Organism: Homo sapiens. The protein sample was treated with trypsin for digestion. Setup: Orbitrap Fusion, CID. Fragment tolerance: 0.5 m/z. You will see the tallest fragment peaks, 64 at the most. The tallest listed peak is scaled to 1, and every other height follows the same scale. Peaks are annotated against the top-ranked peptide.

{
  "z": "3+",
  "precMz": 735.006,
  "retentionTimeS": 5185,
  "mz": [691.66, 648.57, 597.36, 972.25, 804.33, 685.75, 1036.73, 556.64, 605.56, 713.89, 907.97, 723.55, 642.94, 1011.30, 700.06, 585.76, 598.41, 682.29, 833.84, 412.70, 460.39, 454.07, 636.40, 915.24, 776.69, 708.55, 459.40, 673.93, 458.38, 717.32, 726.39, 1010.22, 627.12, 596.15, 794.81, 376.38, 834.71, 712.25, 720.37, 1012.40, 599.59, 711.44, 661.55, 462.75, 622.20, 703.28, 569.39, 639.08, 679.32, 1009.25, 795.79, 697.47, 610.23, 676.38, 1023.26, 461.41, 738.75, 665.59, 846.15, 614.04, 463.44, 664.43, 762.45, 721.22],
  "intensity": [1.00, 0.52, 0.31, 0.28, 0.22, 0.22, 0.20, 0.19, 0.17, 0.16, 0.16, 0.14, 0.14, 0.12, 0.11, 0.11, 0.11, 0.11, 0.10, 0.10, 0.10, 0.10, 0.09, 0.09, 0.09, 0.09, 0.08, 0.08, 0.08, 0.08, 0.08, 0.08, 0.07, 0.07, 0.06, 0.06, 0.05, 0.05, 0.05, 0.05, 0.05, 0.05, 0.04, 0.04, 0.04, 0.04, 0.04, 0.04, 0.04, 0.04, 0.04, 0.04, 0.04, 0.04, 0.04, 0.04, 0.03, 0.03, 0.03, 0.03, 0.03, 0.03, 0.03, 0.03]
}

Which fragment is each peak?
ion	m/z
b16+++	691.66
b15+++	648.57
b3	597.36
b15++	972.25
y14++	804.33
b16++	1036.73
b14+++	605.56
b8++	585.76
b3 isotope	598.41
b13++	833.84
b2	460.39
b12++	776.69
y8-H2O++	458.38
a3	569.39
b10++	679.32
b4-H2O	676.38
b2 isotope	461.41

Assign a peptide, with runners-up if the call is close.
1. [TMT6plex]-VMHPETMNTSGHDFEEL	very high, 99%

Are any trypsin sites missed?
No site was missed.

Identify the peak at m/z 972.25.
The peak at m/z 972.25 belongs to b15++, i.e. the first 15 residues (VMHPETMNTSGHDFE), charge 2+.

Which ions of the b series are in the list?
b2, b3, b8, b10, b12, b13, b14, b15 and b16.